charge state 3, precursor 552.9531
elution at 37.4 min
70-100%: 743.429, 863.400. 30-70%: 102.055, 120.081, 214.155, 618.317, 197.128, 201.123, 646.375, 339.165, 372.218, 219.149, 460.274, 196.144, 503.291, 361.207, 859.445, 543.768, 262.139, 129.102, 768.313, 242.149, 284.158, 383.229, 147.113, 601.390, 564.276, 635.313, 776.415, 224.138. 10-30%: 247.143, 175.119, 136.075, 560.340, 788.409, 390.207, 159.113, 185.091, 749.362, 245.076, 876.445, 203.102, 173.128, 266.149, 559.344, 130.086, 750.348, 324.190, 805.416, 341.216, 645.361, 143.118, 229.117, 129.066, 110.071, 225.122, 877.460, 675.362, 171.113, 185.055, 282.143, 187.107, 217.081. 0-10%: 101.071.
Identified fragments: 147.113: y1 +K | 262.139: y2 +D | 361.207: y3 +V | 460.274: y4 +V | 559.344: y5 +V | 646.375: y6 +S | 743.429: y7 +P | 372.218: y7²⁺ | 242.149: b2 +QI | 341.216: b3 +V | 129.102: y1-H2O | 130.086: y1-NH3 | 224.138: b2-H2O | 225.122: b2-NH3 | 324.190: b3-NH3 | 101.071: a1 | 214.155: a2 | 266.149: int. PSV-H2O | 284.158: int. PSV | 383.229: int. PSVV | 102.055: imm E
Assignment: QIVANSGDEPSVVVDK, probability 99%
Precursor mass error: +0.5 ppm
Matched intensity: 38%
Order taken from the database: Q1-I2, A4-E9
Likely also present: QLNMDLSQR, 2+, precursor 552.78. Ions: 175.119: y1 | 390.207: y3 | 503.291: y4 | 618.317: y5 | 749.362: y6 | 863.400: y7

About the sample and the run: The protease used was trypsin. MS/MS acquired on Q Exactive.